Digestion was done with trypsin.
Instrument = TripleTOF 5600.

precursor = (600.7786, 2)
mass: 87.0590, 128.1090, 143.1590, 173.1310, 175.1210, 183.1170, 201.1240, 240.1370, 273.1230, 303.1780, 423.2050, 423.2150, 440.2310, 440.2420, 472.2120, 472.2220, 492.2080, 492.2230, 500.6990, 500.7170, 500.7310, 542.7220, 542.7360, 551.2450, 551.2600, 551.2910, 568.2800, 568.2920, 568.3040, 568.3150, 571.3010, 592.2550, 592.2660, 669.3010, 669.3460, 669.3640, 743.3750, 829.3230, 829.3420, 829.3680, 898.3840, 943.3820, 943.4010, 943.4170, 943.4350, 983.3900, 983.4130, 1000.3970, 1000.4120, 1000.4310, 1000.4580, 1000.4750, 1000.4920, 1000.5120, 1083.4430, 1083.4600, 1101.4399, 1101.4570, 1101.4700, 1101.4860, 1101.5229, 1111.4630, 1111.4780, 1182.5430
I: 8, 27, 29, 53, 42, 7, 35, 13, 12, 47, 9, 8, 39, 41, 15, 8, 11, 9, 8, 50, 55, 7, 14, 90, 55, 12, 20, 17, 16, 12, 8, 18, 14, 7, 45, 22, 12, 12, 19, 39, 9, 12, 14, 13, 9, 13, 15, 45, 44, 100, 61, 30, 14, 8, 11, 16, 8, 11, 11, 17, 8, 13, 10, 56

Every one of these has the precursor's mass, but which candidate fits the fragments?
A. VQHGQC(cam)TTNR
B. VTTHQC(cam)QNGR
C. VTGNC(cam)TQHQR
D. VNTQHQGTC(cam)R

(C)
How many b and y ions match? 3 for A, 6 for B, 14 for C and 3 for D.

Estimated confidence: confident, 99%
Explained peaks: 173.1310 a2, 175.1210 y1, 201.1240 b2, 240.1370 b3-H2O, 303.1780 y2, 423.2050 y3-NH3, 440.2310 y3, 472.2120 y7(2+), 492.2080 y8-NH3(2+), 500.7170 y8(2+), 542.7360 y9-NH3(2+), 551.2450 y9(2+), 551.2600 y4-NH3, 568.2920 y4, 592.2660 p-NH3(2+), 669.3460 y5, 829.3680 y6, 898.3840 b8, 943.4170 y7, 983.4130 y8-NH3, 1000.4310 y8, 1083.4600 y9-H2O, 1101.4860 y9